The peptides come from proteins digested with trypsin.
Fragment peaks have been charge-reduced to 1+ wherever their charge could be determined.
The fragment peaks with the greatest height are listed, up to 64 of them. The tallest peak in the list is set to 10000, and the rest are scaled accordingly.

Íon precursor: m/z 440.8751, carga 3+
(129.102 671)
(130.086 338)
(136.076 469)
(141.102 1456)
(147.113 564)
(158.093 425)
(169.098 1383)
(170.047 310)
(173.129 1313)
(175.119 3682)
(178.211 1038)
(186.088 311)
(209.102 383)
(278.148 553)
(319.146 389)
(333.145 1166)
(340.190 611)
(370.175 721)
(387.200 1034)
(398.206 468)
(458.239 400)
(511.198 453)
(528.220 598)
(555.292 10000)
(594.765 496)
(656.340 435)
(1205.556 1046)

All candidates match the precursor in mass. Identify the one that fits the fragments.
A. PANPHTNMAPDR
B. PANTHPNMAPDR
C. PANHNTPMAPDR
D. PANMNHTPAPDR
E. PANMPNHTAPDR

Final answer: D, PANMNHTPAPDR. Looking at matched b and y ions, we get 4 for A, 4 for B, 4 for C, 9 for D and 4 for E.

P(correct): 99%
Interpreted peaks: 141.102 -> a(2) | 158.093 -> y(1)-NH3 | 169.098 -> b(2) | 175.119 -> y(1) | 186.088 -> int AN | 278.148 -> y(5)^2 | 333.145 -> b(6)^2 | 370.175 -> y(3)-NH3 | 387.200 -> y(3) | 458.239 -> y(4) | 511.198 -> b(5)-NH3 | 528.220 -> b(5) | 555.292 -> y(5) | 656.340 -> y(6) | 1205.556 -> y(11)-H2O